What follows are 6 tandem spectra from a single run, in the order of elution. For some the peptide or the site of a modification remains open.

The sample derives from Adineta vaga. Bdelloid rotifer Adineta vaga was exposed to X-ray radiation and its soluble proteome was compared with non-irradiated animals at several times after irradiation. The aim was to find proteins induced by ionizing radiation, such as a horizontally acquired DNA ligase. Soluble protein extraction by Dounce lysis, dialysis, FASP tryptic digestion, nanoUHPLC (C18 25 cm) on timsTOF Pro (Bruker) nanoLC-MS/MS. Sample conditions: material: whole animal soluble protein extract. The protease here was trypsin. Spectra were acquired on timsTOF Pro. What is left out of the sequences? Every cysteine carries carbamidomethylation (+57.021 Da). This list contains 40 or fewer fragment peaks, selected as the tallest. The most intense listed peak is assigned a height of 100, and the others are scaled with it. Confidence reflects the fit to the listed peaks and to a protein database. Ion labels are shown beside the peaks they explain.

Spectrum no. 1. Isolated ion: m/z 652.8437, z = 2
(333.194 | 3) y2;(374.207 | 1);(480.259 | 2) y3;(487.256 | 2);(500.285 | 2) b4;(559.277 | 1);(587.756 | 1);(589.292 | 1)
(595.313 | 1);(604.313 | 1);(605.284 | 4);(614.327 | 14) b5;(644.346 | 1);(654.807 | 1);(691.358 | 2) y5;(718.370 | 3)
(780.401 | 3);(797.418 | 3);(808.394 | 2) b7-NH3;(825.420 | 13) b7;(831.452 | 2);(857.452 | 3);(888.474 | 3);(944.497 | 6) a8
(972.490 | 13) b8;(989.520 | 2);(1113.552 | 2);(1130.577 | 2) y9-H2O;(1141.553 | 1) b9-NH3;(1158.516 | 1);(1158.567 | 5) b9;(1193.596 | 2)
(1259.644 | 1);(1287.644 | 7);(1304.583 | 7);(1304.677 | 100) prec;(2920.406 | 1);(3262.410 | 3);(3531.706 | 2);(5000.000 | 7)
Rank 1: RITENPNFWK
Confidence: near certain, 99%
Residues whose order the peaks leave open: R1-E4, P6-N7

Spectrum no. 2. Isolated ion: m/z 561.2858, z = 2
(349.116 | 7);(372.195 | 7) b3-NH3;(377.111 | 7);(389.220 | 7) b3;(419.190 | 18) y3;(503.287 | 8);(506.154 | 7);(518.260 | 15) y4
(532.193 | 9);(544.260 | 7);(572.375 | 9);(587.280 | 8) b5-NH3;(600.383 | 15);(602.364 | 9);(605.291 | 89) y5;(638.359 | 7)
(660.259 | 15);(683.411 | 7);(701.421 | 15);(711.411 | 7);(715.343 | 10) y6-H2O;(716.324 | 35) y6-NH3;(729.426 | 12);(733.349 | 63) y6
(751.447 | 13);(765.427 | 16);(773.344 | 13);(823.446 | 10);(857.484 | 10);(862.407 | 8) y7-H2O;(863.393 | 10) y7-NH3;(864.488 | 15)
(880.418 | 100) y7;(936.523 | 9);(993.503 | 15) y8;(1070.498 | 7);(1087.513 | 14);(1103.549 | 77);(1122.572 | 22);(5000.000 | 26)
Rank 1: QLFQSVEDR
Confidence: near certain, 99%
Residues whose order the peaks leave open: E7-R9

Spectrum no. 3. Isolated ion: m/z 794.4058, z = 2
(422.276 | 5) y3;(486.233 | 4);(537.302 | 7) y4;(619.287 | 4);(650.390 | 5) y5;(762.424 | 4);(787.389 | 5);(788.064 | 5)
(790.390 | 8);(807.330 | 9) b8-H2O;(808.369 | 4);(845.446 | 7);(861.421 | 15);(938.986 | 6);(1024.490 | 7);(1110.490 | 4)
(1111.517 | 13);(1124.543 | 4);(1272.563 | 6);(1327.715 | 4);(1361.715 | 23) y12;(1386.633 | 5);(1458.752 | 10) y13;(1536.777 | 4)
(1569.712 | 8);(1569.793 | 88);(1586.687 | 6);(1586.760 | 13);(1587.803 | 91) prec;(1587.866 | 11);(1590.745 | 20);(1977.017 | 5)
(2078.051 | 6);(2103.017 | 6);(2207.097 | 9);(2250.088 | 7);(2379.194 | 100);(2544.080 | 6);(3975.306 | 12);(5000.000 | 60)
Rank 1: EPGPSDNQLIDFKK
Confidence: toss-up, 45%
Other possibilities: EPGPSDNQILDFKK (toss-up, 45%)
These differ only by I and L, which have the same mass.
Likely co-fragmented peptide: TVLCSYAMQASTPR, 2+, precursor 792.88. Ions: y7 790.390, y8 861.421, y9 1024.490, y10 1111.517

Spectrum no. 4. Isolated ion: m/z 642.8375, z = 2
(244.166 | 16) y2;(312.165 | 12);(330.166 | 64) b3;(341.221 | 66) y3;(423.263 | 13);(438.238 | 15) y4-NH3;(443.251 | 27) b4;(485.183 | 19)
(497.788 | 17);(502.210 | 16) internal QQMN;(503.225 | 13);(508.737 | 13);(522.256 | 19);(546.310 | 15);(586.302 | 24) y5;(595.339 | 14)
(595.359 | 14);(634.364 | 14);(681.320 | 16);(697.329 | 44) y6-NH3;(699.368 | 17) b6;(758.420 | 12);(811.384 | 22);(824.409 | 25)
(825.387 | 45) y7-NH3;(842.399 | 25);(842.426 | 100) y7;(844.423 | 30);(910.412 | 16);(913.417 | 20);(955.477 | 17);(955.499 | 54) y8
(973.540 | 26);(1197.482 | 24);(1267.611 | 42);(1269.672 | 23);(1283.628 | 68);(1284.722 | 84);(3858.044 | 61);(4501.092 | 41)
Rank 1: TDLIQQMNPPK
Confidence: near certain, 99%
Residues whose order the peaks leave open: T1-L3, M7-N8, P10-K11

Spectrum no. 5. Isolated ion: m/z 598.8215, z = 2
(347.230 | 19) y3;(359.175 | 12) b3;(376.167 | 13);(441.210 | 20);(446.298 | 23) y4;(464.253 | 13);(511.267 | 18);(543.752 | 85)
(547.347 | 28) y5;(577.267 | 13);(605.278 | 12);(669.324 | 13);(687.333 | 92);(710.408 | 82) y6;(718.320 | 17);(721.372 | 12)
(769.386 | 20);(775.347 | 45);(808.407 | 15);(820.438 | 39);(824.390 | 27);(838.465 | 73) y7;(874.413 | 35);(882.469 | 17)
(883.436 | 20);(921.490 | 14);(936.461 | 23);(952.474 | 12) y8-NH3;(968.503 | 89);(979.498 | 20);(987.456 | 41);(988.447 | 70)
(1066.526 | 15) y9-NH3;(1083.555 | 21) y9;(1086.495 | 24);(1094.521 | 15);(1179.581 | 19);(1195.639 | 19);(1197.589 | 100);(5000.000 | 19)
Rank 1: LNMQYTVLSK
Confidence: near certain, 99%
Residues whose order the peaks leave open: N2-M3, L8-K10

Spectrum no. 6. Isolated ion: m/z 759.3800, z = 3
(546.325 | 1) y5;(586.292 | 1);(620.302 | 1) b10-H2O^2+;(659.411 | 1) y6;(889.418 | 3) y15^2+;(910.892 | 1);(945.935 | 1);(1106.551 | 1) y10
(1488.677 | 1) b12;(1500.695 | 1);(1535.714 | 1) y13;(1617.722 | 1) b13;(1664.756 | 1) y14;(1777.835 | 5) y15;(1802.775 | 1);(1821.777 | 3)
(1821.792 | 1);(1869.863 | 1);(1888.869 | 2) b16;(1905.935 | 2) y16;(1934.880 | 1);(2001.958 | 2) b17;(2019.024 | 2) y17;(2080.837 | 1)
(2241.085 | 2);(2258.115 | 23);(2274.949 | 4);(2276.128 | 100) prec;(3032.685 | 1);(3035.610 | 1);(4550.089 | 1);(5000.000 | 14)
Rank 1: EQLKLEYEHSCAELSALQK
Confidence: very likely, 90%
Residues whose order the peaks leave open: E1-Q2, Y7-H9, S10-A12, S15-A16, Q18-K19